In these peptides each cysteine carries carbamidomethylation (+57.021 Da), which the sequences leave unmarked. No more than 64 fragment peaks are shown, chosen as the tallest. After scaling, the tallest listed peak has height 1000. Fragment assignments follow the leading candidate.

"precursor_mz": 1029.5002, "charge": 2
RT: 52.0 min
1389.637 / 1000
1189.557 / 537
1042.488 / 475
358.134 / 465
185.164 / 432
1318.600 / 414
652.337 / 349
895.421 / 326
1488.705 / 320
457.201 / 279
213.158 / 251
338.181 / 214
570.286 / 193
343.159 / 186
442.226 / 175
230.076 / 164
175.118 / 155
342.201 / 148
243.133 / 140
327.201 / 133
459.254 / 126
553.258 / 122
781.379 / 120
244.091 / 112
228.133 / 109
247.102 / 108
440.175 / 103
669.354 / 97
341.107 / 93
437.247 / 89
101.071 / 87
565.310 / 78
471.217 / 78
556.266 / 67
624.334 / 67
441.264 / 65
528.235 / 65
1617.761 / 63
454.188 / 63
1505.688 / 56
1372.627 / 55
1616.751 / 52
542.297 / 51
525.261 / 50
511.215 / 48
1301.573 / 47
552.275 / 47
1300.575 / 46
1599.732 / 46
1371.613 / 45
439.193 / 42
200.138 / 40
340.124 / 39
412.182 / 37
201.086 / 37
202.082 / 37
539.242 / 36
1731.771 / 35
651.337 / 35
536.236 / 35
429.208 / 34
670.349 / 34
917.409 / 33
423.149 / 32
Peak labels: 175.118 [y1 +R] | 338.181 [y2 +Y] | 437.247 [y3 +V] | 565.310 [y4 +Q] | 652.337 [y5 +S] | 781.379 [y6 +E] | 895.421 [y7 +N] | 1042.488 [y8 +F] | 1189.557 [y9 +F] | 1318.600 [y10 +E] | 1389.637 [y11 +A] | 1488.705 [y12 +V] | 1616.751 [y13 +Q] | 1731.771 [y14 +D] | 213.158 [b2 +VI] | 327.201 [b3 +N] | 442.226 [b4 +D] | 570.286 [b5 +Q] | 669.354 [b6 +V] | 1301.573 [y10-NH3] | 1371.613 [y11-H2O] | 1599.732 [y13-NH3] | 552.275 [b5-H2O] | 553.258 [b5-NH3] | 651.337 [b6-H2O] | 185.164 [a2] | 200.138 [internal-IN-CO] | 201.086 [internal-AE] | 202.082 [internal-ND-CO] | 228.133 [internal-IN] | 230.076 [internal-ND] | 244.091 [internal-DQ] | 343.159 [internal-IND] | 358.134 [internal-NDQ] | 457.201 [internal-NDQV] | 471.217 [internal-INDQ] | 101.071 [imm(Q)] | 1372.627 [y11-H2O 13C] | 1617.761 [y13 13C]
Ranking:
* VINDQVAEFFNESQVYR (prob. 0.99)
Elemental formula: C92H136N24O30
Monoisotopic mass: 2056.9854 Da
Precursor mass error: +0.2 ppm
Bond coverage: 15 of 16
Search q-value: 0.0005
Order taken from the database: V1-I2

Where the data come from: The enzyme used for digestion was trypsin. Mass spectrometer used: Q Exactive HF-X.